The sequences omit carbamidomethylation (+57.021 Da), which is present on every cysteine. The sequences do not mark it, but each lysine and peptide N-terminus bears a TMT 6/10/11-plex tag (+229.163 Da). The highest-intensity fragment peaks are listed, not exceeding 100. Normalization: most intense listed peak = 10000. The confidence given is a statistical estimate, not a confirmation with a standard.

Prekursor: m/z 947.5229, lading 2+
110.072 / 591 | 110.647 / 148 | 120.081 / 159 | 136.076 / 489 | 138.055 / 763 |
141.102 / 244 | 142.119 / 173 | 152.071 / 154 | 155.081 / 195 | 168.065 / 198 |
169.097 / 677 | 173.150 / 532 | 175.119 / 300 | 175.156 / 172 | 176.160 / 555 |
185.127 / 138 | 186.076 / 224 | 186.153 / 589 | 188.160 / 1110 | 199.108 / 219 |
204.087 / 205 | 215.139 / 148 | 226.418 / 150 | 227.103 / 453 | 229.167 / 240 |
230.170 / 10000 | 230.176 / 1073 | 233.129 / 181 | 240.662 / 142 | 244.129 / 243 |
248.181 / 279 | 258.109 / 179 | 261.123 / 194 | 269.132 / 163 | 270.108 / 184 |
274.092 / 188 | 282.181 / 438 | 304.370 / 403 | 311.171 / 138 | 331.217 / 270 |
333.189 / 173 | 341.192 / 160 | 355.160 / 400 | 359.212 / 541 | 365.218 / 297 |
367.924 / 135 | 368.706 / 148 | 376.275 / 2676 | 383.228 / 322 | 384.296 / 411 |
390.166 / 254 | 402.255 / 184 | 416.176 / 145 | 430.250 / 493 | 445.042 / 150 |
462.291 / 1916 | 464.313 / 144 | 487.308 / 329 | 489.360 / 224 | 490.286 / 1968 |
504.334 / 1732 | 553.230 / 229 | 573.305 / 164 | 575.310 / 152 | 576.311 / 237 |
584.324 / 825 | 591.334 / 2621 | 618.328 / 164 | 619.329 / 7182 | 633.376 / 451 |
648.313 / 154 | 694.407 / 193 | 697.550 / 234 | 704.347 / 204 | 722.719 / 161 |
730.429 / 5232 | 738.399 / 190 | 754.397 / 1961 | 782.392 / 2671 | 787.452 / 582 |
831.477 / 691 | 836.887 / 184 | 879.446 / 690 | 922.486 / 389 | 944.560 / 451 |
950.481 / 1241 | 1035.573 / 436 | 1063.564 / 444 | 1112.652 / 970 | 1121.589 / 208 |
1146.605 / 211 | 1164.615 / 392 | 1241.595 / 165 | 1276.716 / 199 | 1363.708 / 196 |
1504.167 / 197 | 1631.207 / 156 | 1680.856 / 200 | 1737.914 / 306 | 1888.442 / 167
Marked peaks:
mz,ion
136.076,immonium Y
141.102,internal PA-28
169.097,internal PA
185.127,internal AL
199.108,internal TP
215.139,internal LT
227.103,internal PE
230.170,cleaved tag
233.129,internal YP-28
258.109,internal EQ
261.123,internal YP
282.181,internal PAL
355.160,internal PEQ
376.275,y1
383.228,internal PALT
390.166,internal Q(+0.98)YP
462.291,a2
487.308,y2-17
490.286,b2
504.334,y2
553.230,internal YQ(+0.98)YP
591.334,a3
619.329,b3
633.376,y3
730.429,y4
754.397,a4
782.392,b4
831.477,y5
879.446,b5
922.486,a6
944.560,y6
950.481,b6
1035.573,a7
1063.564,b7
1112.652,y8
1146.605,b8-18
1164.615,b8
Plausible peptides:
1. PYQ(+0.98)YPALTPEQK | 99%
Modifications: deamidation on Q3 | Monoisotopic mass: 1893.0290 Da | Matched intensity: 73% | From protein: Fructose-bisphosphate aldolase A (ALDOA, P04075) | Location: 2-13

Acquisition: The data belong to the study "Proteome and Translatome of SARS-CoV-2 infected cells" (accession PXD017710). The sample was prepared from Homo sapiens. Recorded for this sample: run type: fraction series; material: cells; fraction: 3. The peptides result from digestion with trypsin. Acquired on Q Exactive HF with HCD.